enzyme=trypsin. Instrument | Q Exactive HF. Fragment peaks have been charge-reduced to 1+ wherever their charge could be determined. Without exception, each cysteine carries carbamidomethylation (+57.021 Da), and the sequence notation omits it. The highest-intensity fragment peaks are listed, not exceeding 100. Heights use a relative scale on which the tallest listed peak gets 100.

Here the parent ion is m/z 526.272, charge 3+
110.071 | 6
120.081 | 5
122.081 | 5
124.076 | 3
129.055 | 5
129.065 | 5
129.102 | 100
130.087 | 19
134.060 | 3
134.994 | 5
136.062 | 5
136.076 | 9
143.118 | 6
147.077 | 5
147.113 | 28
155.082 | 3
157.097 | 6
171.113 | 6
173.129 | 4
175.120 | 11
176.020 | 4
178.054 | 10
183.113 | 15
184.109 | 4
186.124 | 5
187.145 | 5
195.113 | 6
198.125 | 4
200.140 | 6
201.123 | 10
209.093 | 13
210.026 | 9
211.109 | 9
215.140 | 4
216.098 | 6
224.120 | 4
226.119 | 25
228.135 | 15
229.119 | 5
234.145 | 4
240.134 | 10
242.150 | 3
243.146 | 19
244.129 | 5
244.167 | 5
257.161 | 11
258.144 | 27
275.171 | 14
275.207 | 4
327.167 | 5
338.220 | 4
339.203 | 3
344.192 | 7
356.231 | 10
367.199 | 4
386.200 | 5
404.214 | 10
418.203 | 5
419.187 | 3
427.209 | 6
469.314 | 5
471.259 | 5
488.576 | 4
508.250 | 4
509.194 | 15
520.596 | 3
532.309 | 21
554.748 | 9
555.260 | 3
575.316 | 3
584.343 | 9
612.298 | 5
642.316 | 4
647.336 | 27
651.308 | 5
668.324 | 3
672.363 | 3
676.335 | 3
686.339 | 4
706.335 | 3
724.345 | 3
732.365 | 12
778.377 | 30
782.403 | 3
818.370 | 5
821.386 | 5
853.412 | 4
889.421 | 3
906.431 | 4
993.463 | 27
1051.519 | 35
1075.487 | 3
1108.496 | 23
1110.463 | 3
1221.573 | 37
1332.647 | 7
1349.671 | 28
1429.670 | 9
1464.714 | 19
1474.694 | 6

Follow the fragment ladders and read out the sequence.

The precursor is at m/z 526.272, its charge is 3+, and its neutral mass is 1575.794 Da.

Take water plus a proton (19.018) as the start and read the y series from the C-terminus:
y1 147.113: +128.095 = K
y2 275.171: +128.058 = Q
y3 404.214: +129.043 = E
y4 532.309: +128.095 = K
y5 647.336: +115.027 = D
y6 778.377: +131.041 = M
y7 906.431: +128.054 = Q
y8 993.463: +87.032 = S
y9 1108.496: +115.033 = D
y10 1221.573: +113.077 = L/I
y11 1349.671: +128.098 = K
MH+ minus the last y ion: 227.13 = a mass that would fit A + R, or L/I + N, or Q + V

b series from the N-terminal end, starting value H+ (1.007):
b2 228.135: +227.128 = a mass that would fit A + R, or L/I + N, or Q + V
b3 356.231: +128.096 = K
b4 469.314: +113.083 = L/I
b5 584.343: +115.029 = D

Result: {227.128}KLDSQMDKEQK, incomplete where a mass is shown. Any L could be I.

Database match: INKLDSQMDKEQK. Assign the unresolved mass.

The gap of 227.128 is IN, calculated 227.127.
The peptide's calculated mass is 1575.793 Da.

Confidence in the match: confident
Interpreted peaks:
y1 147.113
y2 275.171
y3 404.214
y4 532.309
y5 647.336
y6 778.377
y7 906.431
y8 993.463
y9 1108.496
y9^2 554.748
y10 1221.573
y11 1349.671
y12^2 732.365
y12^3 488.576
b2 228.135
b3 356.231
b4 469.314
b5 584.343
y1-H2O 129.102
y1-NH3 130.087
y2-H2O 257.161
y2-NH3 258.144
y3-H2O 386.200
y11-NH3 1332.647
b2-NH3 211.109
b3-H2O 338.220
b3-NH3 339.203
b7-NH3 782.403
a2 200.140
p-NH3^3 520.596
int LD-CO 201.123
int SQ 216.098
int LD 229.119
int NK 243.146
int DK 244.129
int NKLD 471.259